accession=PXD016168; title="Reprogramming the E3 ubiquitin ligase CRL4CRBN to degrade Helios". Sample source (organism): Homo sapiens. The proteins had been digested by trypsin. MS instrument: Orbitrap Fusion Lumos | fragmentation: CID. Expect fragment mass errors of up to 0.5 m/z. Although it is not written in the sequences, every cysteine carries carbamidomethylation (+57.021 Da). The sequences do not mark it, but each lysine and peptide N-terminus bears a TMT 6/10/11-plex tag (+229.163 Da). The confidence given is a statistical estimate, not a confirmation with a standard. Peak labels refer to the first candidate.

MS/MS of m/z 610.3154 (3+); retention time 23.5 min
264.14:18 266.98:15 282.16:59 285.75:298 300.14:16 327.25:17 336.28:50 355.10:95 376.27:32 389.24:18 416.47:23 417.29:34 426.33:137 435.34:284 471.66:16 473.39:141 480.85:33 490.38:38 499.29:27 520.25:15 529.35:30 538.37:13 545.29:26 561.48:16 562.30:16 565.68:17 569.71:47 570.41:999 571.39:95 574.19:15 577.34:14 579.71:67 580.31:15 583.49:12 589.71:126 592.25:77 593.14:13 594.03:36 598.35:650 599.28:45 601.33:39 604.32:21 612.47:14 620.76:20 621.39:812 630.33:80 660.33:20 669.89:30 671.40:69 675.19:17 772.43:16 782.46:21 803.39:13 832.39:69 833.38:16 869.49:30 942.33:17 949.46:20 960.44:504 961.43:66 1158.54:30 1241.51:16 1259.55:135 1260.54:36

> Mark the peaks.
285.75 y3^2, 336.28 y4^2, 376.27 y1, 426.33 y6-H2O^2, 435.34 y6^2, 473.39 y2, 480.85 b7^2, 490.38 y7-H2O^2, 499.29 y7^2, 529.35 b8^2, 545.29 b3, 570.41 y3, 571.39 y3 isotope, 579.71 b9^2, 604.32 precursor-H2O^3, 621.39 b10-H2O^2, 630.33 b10^2, 660.33 b4, 669.89 b11-H2O^2, 671.40 y4, 832.39 b6, 833.38 b6 isotope, 869.49 y6, 960.44 b7, 961.43 b7 isotope, 1158.54 b9, 1259.55 b10, 1260.54 b10 isotope

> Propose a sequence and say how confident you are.
EGEDGDQPTTPPK, probability 0.99